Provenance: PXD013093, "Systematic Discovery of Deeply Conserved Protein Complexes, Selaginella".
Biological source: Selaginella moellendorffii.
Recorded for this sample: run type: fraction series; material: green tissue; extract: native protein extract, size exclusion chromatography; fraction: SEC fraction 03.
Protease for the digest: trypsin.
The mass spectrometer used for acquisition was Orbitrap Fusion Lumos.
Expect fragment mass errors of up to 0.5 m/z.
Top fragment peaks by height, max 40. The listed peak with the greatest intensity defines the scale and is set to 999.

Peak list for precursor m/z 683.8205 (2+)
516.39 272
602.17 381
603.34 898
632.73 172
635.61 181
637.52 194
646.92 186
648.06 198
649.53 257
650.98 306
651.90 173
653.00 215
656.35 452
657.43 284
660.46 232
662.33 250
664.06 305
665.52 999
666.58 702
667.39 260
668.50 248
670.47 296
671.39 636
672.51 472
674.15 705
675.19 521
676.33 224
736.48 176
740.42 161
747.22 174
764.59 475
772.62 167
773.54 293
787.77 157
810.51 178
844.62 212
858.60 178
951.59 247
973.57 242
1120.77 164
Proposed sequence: M(ox)VFEAAVSPDER 99%
Intensity explained: 29%; Backbone bonds with an ion: 7 of 11; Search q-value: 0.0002; Source protein: Importin N-terminal domain-containing protein (SELMODRAFT_124593, D8STN0); Organism: Selaginella moellendorffii; Neutral mass: 1365.626 Da; Residues whose order the peaks leave open: M1-V2, P9-R12
Ion assignments: y4 516.39; y5 603.34; b6 665.52; a7 736.48; b7 764.59; y7 773.54; y8 844.62; y9 973.57; y10 1120.77